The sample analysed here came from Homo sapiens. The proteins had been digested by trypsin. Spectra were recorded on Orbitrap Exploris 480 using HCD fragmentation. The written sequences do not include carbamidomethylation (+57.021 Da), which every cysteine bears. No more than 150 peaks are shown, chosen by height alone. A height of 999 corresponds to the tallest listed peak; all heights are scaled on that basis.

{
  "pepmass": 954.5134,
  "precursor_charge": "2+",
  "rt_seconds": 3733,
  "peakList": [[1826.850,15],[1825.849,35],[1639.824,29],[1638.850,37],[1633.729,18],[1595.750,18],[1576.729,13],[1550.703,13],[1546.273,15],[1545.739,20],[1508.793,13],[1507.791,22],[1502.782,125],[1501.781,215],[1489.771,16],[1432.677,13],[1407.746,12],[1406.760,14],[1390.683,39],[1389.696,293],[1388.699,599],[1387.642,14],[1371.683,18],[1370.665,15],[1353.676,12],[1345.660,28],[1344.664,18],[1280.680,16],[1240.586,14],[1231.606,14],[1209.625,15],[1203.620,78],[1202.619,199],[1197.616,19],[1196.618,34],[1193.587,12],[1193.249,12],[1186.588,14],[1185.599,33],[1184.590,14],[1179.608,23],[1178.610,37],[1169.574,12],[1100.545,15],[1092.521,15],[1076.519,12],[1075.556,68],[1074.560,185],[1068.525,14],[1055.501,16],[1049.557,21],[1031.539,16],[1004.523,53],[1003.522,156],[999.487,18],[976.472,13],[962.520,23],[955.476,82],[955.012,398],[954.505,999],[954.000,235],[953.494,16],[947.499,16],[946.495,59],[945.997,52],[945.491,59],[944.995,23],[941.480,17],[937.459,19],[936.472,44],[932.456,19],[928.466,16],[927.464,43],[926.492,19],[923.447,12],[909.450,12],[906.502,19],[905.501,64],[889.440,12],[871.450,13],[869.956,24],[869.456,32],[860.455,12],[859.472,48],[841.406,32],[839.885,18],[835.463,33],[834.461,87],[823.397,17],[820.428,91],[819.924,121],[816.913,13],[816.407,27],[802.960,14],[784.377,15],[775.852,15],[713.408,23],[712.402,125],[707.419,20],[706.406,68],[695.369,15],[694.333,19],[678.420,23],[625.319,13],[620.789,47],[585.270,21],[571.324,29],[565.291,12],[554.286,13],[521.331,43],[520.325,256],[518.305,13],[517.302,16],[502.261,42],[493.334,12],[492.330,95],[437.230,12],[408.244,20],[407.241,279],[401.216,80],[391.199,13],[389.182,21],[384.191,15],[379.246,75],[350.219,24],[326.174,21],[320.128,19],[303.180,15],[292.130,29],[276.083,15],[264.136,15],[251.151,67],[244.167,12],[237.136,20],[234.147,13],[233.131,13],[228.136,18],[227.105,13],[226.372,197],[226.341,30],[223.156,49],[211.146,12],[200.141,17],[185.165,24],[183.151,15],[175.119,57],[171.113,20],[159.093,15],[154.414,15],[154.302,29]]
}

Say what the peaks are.
- y1 +R, 175.119
- y3 +PE, 401.216
- y4 +T, 502.261
- y6 +PI, 712.402
- y7 +F, 859.472
- y9 +GS, 1003.522
- y10 +A, 1074.560
- y11 +Q, 1202.619
- y12 +W, 1388.699
- y13 +I, 1501.781
- y14 +H, 1638.850
- y14^2+, 819.924
- y15^2+ +V, 869.456
- b2 +GL, 171.113
- b4 +VH, 407.241
- b5 +I, 520.325
- b6 +W, 706.406
- b7 +Q, 834.461
- b8 +A, 905.501
- b9 +G, 962.520
- b10 +S, 1049.557
- b11 +F, 1196.618
- b13 +PI, 1406.760
- b14 +T, 1507.791
- y3-17, 384.191
- y6-17, 695.369
- y11-17, 1185.599
- y12-17, 1371.683
- y15-18^2+, 860.455
- b10-18, 1031.539
- b11-18, 1178.610
- a4, 379.246
- a5, 492.330
- precursor^2+, 954.505
- internal PI-28, 183.151
- internal PI, 211.146
- internal HI-28, 223.156
- internal PE, 227.105
- internal VH, 237.136
- internal HI, 251.151
- internal GSF, 292.130
- internal LVH, 350.219
- internal GSFP, 389.182
- internal HIW, 437.230
- internal HIWQ, 565.291
- immonium W, 159.093
- b4 13C, 408.244
- a5 13C, 493.334
- b5 13C, 521.331
- y6 13C, 713.408
- y14^2+ 13C, 820.428
- b7 13C, 835.463
- y15^2+ 13C, 869.956
- b8 13C, 906.502
- precursor^2+ 13C, 955.012
- y9 13C, 1004.523
- y10 13C, 1075.556
- b11-18 13C, 1179.608
- b11 13C, 1197.616
- y11 13C, 1203.620
- y12 13C, 1389.696
- y13 13C, 1502.782
- b14 13C, 1508.793

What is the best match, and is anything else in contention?
GLVHIWQAGSFPITPER
Confidence: 99%
Could also be: none found

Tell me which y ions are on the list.
y1, y3, y4, y6, y7, y9, y10, y11, y12, y13, y14 and y15.

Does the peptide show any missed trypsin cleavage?
No missed sites.